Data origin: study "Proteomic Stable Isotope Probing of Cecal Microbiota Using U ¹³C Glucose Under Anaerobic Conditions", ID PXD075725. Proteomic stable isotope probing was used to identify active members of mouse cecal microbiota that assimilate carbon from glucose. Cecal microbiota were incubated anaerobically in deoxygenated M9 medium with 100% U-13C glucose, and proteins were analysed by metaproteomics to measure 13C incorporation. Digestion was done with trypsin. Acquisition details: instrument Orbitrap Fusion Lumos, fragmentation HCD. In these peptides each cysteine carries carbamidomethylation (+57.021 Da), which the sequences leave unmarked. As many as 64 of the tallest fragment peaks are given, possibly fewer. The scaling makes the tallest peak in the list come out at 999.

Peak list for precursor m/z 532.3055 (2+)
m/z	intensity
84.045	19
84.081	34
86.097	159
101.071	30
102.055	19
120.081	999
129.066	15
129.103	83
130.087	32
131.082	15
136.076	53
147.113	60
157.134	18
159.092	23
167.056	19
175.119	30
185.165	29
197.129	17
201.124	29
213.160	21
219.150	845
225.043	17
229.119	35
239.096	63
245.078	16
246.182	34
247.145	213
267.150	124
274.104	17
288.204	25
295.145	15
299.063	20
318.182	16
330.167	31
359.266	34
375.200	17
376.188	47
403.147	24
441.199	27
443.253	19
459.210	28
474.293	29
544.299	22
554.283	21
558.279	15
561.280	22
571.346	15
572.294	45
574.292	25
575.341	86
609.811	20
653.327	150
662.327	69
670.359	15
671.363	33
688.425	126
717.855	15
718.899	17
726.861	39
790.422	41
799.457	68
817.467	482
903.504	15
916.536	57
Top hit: FVELTDLVK - 0.99
PTMs: none
Elemental formula: C50H82N10O15
Monoisotopic mass: 1062.5961 Da
Error: +0.3 ppm
Matched intensity: 75%
Bond coverage: 8 of 8
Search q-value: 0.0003
Observed mass: 1062.596 Da
Order not fixed by the main ion series: none
Annotation:
* 84.045 = E-H2O immonium
* 84.081 = K-NH3 immonium
* 86.097 = L/I immonium
* 102.055 = E immonium
* 120.081 = F immonium
* 129.103 = y1-H2O+
* 130.087 = y1-NH3+
* 147.113 = y1+
* 185.165 = int(LV-CO)
* 201.124 = int(VE-CO)
* 213.160 = int(LV)
* 219.150 = a2+
* 229.119 = int(VE)
* 246.182 = y2+
* 247.145 = b2+
* 330.167 = int(LTD)
* 359.266 = y3+
* 376.188 = b3+
* 443.253 = int(VELT)
* 459.210 = int(ELTD)
* 474.293 = y4+
* 575.341 = y5+
* 688.425 = y6+
* 799.457 = y7-H2O+
* 817.467 = y7+
* 916.536 = y8+